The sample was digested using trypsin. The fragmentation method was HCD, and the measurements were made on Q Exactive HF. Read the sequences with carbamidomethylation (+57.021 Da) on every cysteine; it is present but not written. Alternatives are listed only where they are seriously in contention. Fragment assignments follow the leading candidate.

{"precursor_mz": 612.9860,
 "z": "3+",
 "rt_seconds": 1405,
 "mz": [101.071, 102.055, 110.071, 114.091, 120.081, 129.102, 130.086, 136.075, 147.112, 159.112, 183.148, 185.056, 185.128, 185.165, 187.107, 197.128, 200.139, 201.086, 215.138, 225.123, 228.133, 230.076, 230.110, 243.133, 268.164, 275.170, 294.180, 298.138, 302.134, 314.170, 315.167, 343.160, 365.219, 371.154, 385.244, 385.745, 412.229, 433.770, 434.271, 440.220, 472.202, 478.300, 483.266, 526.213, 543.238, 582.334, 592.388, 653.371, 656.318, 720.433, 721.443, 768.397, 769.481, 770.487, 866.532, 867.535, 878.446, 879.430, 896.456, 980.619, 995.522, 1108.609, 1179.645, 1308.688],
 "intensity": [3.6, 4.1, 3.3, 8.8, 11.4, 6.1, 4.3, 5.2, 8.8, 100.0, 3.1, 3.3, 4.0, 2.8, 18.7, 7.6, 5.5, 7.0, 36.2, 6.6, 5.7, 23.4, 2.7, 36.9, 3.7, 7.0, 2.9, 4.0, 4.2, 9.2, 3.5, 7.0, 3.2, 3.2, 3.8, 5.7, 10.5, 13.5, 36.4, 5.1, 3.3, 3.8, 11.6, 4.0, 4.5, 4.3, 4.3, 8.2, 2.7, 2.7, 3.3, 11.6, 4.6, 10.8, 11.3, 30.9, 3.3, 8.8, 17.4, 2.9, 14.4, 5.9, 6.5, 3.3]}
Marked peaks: 147.112 = y_1 | 275.170 = y_3 | 412.229 = y_4 | 483.266 = y_5 | 582.334 = y_6 | 653.371 = y_7 | 768.397 = y_8 | 896.456 = y_9 | 995.522 = y_10 | 1108.609 = y_11 | 1179.645 = y_12 | 1308.688 = y_13 | 187.107 = b_2 | 302.134 = b_3 | 129.102 = y_1-H2O | 130.086 = y_1-NH3 | 200.139 = y_2-H2O | 878.446 = y_9-H2O | 879.430 = y_9-NH3 | 440.220 = y_9-NH3++ | 159.112 = a_2 | 185.128 = int. AL | 201.086 = int. EA | 215.138 = int. IE-CO | 225.123 = int. IE-H2O | 228.133 = int. NI | 230.076 = int. DN | 243.133 = int. IE | 314.170 = int. IEA | 343.160 = int. DNI | 472.202 = int. DNIE | 101.071 = imm. Q | 102.055 = imm. E | 110.071 = imm. H
Candidates: {"SVDNIEALVQDAVAHGAK": "99%"}
Modified residues: none
Mass error: -0.9 ppm
Bonds covered: 14 of 17
Measured neutral mass: 1835.936 Da
Residues the ladder does not order: S1-V2, N4-I5, G16-A17